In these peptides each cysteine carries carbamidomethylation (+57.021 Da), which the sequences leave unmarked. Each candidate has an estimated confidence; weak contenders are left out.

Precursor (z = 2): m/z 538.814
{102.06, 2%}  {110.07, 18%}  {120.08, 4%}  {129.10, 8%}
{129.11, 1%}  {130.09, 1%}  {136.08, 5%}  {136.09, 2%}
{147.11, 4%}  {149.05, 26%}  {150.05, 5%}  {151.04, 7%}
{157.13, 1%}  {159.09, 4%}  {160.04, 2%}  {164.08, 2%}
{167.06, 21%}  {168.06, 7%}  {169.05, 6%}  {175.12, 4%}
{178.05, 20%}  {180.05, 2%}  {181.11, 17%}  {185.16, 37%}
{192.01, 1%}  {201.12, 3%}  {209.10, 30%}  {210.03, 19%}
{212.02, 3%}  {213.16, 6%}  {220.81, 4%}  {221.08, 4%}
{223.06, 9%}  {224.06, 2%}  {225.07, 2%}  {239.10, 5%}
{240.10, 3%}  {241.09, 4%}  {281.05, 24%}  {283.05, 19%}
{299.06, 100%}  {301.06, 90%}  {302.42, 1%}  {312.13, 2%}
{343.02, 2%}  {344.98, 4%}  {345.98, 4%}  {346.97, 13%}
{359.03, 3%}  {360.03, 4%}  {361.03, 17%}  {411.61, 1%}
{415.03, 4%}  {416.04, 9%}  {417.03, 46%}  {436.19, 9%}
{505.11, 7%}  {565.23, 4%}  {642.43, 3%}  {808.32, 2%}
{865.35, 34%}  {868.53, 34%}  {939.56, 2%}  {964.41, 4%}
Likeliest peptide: HAPEVLIAAR - 90%
Elemental formula: C48H81N15O13
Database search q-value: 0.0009
Observed mass: 1075.613 Da
Order not shown by the fragments: P3-E4, V5-A9
Annotated peaks:
{102.06, 2%} [E immonium]  {110.07, 18%} [H immonium]  {120.08, 4%} [?]  {129.10, 8%} [?]
{129.11, 1%} [R immonium]  {130.09, 1%} [?]  {136.08, 5%} [?]  {136.09, 2%} [?]
{147.11, 4%} [?]  {149.05, 26%} [?]  {150.05, 5%} [?]  {151.04, 7%} [?]
{157.13, 1%} [?]  {159.09, 4%} [?]  {160.04, 2%} [?]  {164.08, 2%} [?]
{167.06, 21%} [?]  {168.06, 7%} [?]  {169.05, 6%} [?]  {175.12, 4%} [y1]
{178.05, 20%} [?]  {180.05, 2%} [?]  {181.11, 17%} [a2]  {185.16, 37%} [?]
{192.01, 1%} [?]  {201.12, 3%} [?]  {209.10, 30%} [b2]  {210.03, 19%} [?]
{212.02, 3%} [?]  {213.16, 6%} [?]  {220.81, 4%} [?]  {221.08, 4%} [?]
{223.06, 9%} [?]  {224.06, 2%} [?]  {225.07, 2%} [?]  {239.10, 5%} [?]
{240.10, 3%} [?]  {241.09, 4%} [?]  {281.05, 24%} [?]  {283.05, 19%} [?]
{299.06, 100%} [?]  {301.06, 90%} [?]  {302.42, 1%} [?]  {312.13, 2%} [?]
{343.02, 2%} [?]  {344.98, 4%} [?]  {345.98, 4%} [?]  {346.97, 13%} [?]
{359.03, 3%} [?]  {360.03, 4%} [?]  {361.03, 17%} [?]  {411.61, 1%} [?]
{415.03, 4%} [?]  {416.04, 9%} [?]  {417.03, 46%} [?]  {436.19, 9%} [?]
{505.11, 7%} [?]  {565.23, 4%} [?]  {642.43, 3%} [y6]  {808.32, 2%} [?]
{865.35, 34%} [?]  {868.53, 34%} [y8]  {939.56, 2%} [y9]  {964.41, 4%} [?]

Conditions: The enzyme used for digestion was trypsin. The instrument was Orbitrap Fusion. Where isotope peaks gave a fragment's charge, it was converted to its singly charged m/z.